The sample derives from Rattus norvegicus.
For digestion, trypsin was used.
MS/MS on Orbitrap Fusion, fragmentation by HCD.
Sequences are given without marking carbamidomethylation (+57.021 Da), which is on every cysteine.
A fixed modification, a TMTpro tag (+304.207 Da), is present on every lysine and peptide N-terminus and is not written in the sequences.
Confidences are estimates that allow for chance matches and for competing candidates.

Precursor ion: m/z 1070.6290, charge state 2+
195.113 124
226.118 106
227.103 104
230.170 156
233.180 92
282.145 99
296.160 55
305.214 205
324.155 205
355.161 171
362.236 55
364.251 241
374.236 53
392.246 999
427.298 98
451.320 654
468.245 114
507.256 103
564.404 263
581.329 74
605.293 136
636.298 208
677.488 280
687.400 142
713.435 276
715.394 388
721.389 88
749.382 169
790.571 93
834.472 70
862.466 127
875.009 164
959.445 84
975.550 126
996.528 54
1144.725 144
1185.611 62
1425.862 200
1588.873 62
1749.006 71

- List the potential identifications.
  SPPEPPSPQEILIK (prob. 0.99)

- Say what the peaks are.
  392.246 b(1); 451.320 y(1); 715.394 b(4); 677.488 y(3); 713.435 y(10)^2+; 564.404 y(2); 364.251 a(1); 636.298 internal-PPSPQE; 305.214 whole tag; 324.155 internal-PPE; 1425.862 y(10); 355.161 internal-PQE; 875.009 y(13)^2+; 1144.725 y(7); 687.400 a(4); 605.293 internal-PPEPPS; 195.113 internal-PP; 468.245 internal-PQEI; 226.118 internal-PQ; 227.103 internal-PE; 507.256 internal-PPSPQ; 282.145 internal-PPS; 790.571 y(4); 581.329 internal-PQEIL; 1749.006 y(13); 996.528 b(7)

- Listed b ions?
  b1, b4 and b7.

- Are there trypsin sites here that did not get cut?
  No site was missed.

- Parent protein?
  Family with sequence similarity 171, member A2 (Fam171a2, D3ZT47), residues 31 to 44.